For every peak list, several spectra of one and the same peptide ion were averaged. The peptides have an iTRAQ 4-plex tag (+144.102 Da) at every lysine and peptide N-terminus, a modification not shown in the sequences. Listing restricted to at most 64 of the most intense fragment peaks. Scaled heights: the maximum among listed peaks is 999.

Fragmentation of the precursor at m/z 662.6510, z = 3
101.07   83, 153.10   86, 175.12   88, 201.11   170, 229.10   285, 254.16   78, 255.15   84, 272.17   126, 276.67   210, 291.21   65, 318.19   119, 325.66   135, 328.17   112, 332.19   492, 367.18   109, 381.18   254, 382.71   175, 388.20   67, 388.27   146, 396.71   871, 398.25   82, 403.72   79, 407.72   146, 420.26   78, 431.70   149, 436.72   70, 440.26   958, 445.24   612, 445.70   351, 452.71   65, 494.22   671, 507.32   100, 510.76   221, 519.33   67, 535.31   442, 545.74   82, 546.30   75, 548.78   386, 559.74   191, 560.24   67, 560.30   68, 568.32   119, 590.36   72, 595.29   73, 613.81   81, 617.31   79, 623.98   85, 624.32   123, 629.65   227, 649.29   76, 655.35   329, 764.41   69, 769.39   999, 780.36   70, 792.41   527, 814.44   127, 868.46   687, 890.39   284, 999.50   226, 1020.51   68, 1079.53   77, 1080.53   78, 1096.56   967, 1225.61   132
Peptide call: ALS[Phospho]HQEPMVNSQPAPR
Est. probability: 0.99
Chemical formula: C78[13C]3H133N25[15N]O28PS; Theoretical neutral mass: 1984.9312 Da; Backbone bonds with an ion: 10 of 15; Protein match: RAS protein activator like-3 (Rasal3, Q8C2K5); Residues: 72-87; Organism: Mus musculus
Annotated peaks:
101.07   83 <immonium Q>, 153.10   86 <n/a>, 175.12   88 <y1>, 201.11   170 <internal-PM-CO>, 229.10   285 <internal-PM>, 254.16   78 <y2-H2O>, 255.15   84 <y2-NH3>, 272.17   126 <y2>, 276.67   210 <n/a>, 291.21   65 <n/a>, 318.19   119 <n/a>, 325.66   135 <n/a>, 328.17   112 <internal-PMV>, 332.19   492 <b5-H3PO4²⁺>, 367.18   109 <n/a>, 381.18   254 <b5²⁺>, 382.71   175 <n/a>, 388.20   67 <n/a>, 388.27   146 <n/a>, 396.71   871 <b6-H3PO4²⁺>, 398.25   82 <b3-H3PO4>, 403.72   79 <n/a>, 407.72   146 <n/a>, 420.26   78 <n/a>, 431.70   149 <n/a>, 436.72   70 <n/a>, 440.26   958 <y4>, 445.24   612 <b7-H3PO4²⁺>, 445.70   351 <b6²⁺>, 452.71   65 <n/a>, 494.22   671 <b7²⁺>, 507.32   100 <n/a>, 510.76   221 <b8-H3PO4²⁺>, 519.33   67 <n/a>, 535.31   442 <b4-H3PO4>, 545.74   82 <n/a>, 546.30   75 <n/a>, 548.78   386 <y10²⁺>, 559.74   191 <b8²⁺>, 560.24   67 <b8²⁺ 13C>, 560.30   68 <n/a>, 568.32   119 <y5>, 590.36   72 <n/a>, 595.29   73 <n/a>, 613.81   81 <n/a>, 617.31   79 <b10-H3PO4²⁺>, 623.98   85 <n/a>, 624.32   123 <n/a>, 629.65   227 <n/a>, 649.29   76 <n/a>, 655.35   329 <y6>, 764.41   69 <n/a>, 769.39   999 <y7>, 780.36   70 <n/a>, 792.41   527 <b6-H3PO4>, 814.44   127 <n/a>, 868.46   687 <y8>, 890.39   284 <b6>, 999.50   226 <y9>, 1020.51   68 <b8-H3PO4>, 1079.53   77 <y10-NH3>, 1080.53   78 <y10-NH3 13C>, 1096.56   967 <y10>, 1225.61   132 <n/a>

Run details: Sample from Mus musculus. Fragmentation used: HCD.